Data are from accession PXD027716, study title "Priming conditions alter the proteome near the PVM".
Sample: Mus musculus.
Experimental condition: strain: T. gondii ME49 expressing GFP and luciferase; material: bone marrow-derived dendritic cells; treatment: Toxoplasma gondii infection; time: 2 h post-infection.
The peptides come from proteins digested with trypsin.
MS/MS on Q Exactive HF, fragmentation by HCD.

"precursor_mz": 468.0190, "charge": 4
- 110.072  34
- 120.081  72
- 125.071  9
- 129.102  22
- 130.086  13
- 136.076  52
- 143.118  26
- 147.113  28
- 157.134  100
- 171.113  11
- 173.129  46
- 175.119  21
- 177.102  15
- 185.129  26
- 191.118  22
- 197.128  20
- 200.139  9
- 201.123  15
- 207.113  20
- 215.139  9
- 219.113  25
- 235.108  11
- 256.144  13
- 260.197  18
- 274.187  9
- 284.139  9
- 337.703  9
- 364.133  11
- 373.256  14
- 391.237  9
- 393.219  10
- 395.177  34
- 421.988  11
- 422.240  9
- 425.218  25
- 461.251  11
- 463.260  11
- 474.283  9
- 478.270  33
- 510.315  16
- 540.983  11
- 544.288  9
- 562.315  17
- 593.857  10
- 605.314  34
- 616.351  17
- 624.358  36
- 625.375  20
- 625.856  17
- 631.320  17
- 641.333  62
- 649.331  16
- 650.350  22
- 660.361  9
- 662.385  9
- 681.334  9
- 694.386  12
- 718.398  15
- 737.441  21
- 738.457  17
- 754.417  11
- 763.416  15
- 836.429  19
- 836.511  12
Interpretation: AIPSLHGPLM[Oxidation]VLNHVVR
Estimated probability: 99%
PTMs: oxidation on M10
Matched intensity: 29%
Backbone bonds with an ion: 10 of 16
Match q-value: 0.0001
Neutral mass: 1868.047 Da
Order taken from the database: A1-I2, P3-L5, G7-M10
Fragment ions: 157.134 (a2), 624.358 (y5), 110.072 (immonium H), 185.129 (b2), 737.441 (y6), 175.119 (y1), 625.856 (y11++), 562.315 (y15+++), 510.315 (y4), 373.256 (y3), 836.511 (y7), 694.386 (y12++), 421.988 (y15++++), 463.260 (y12+++), 593.857 (y11-CH4SO++), 274.187 (y2), 422.240 (y15++++ M+1), 662.385 (y12-CH4SO++)